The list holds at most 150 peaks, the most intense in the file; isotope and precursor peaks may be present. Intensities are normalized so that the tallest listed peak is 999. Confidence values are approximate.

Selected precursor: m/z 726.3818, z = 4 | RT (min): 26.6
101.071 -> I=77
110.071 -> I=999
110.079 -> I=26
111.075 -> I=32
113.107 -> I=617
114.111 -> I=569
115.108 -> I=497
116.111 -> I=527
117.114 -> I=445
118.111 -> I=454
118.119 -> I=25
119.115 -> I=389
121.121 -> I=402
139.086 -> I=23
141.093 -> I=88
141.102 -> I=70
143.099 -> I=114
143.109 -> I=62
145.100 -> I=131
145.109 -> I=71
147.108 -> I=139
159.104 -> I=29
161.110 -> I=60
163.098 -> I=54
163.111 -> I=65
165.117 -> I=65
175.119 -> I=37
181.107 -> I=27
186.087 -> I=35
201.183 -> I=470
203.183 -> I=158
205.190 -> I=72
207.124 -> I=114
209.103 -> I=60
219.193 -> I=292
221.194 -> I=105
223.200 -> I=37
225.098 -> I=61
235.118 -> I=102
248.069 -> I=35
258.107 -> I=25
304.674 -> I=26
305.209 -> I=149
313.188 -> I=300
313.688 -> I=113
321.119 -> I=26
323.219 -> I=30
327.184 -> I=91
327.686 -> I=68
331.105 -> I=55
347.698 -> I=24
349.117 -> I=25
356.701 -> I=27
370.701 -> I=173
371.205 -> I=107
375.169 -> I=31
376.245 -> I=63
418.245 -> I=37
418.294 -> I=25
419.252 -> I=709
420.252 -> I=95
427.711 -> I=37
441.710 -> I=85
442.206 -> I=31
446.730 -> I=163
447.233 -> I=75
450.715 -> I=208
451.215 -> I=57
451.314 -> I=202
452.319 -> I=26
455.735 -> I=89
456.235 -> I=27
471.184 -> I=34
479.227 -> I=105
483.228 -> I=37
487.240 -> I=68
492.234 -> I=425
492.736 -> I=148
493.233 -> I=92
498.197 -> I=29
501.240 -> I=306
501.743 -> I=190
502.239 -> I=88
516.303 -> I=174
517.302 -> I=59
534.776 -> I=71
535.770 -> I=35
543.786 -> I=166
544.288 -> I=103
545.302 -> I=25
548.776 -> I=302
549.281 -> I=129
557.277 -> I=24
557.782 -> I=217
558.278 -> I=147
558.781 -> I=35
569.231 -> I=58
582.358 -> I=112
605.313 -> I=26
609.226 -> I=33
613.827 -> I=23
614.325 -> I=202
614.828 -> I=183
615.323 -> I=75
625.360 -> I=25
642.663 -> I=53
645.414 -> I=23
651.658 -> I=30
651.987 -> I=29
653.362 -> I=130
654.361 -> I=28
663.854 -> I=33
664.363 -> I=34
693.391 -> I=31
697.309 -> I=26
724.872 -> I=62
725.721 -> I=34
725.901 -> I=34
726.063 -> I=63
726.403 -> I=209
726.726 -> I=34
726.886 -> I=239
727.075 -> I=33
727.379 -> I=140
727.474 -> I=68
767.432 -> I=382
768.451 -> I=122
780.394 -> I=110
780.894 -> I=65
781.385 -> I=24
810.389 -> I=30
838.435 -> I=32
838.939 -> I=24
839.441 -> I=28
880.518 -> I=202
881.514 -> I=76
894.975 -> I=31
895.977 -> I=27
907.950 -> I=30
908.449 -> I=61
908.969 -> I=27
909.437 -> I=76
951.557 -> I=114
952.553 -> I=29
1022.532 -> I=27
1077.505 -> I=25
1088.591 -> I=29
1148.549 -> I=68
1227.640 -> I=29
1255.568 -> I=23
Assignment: [iTRAQ8plex]-NPHSC[Carbamidomethyl]TILVQGSTDHAIGQMK[iTRAQ8plex]
Match confidence: confident, 99%
Share of listed intensity explained: 66% | Backbone bonds with an ion: 15 of 20 | Source protein: T-complex protein 1 subunit zeta (PCOR1329_LOCUS58610, A0ABN9VJF4) | Position in protein: 317-337 | Measured neutral mass: 2901.498 Da | Order taken from the database: Q10-D14, G18-Q19
Peak annotations:
- 101.071: Q immonium
- 110.071: H immonium
- 111.075: H immonium iso1
- 113.107: reporter
- 114.111: reporter
- 115.108: reporter
- 116.111: reporter
- 117.114: reporter
- 118.111: reporter
- 118.119: reporter
- 119.115: reporter
- 121.121: reporter
- 181.107: internal-HA-CO
- 186.087: internal-QG
- 207.124: internal-PH-CO
- 209.103: internal-HA
- 225.098: internal-HS
- 235.118: internal-PH
- 248.069: internal-SC[Carbamidomethyl]
- 305.209: intact tag
- 327.184: b(3)++
- 327.686: b(3)++ iso1
- 331.105: internal-SC[Carbamidomethyl]T-H2O
- 349.117: internal-SC[Carbamidomethyl]T
- 370.701: b(4)++
- 371.205: b(4)++ iso1
- 375.169: internal-C[Carbamidomethyl]TI
- 419.252: b(1)
- 420.252: b(1) iso1
- 441.710: b(5)-H2O++
- 442.206: b(5)-NH3++
- 450.715: b(5)++
- 451.215: b(5)++ iso1
- 451.314: y(1)
- 452.319: y(1) iso1
- 492.234: b(6)-H2O++
- 492.736: b(6)-H2O++ iso1
- 493.233: b(6)-H2O++ iso2
- 501.240: b(6)++
- 501.743: b(6)++ iso1
- 516.303: b(2)
- 517.302: b(2) iso1
- 548.776: b(7)-H2O++
- 549.281: b(7)-H2O++ iso1
- 557.782: b(7)++
- 582.358: y(2)
- 605.313: b(8)-H2O++
- 614.325: b(8)++
- 614.828: b(8)++ iso1
- 615.323: b(8)++ iso2
- 625.360: a(3)
- 653.362: b(3)
- 654.361: b(3) iso1
- 663.854: b(9)++
- 693.391: y(3)-NH3
- 767.432: y(4)
- 780.394: y(12)-NH3++
- 780.894: y(12)-NH3++ iso1
- 838.435: y(13)++
- 838.939: y(13)++ iso1
- 839.441: y(13)++ iso2
- 880.518: y(5)
- 881.514: y(5) iso1
- 894.975: y(14)++
- 907.950: b(14)++
- 908.449: b(14)++ iso1
- 951.557: y(6)
- 952.553: y(6) iso1
- 1227.640: b(8)

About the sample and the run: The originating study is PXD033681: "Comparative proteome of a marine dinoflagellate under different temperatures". The sample is from Prorocentrum donghaiense. The digest was prepared with trypsin. MS2 spectra: HCD, acquired on Q Exactive.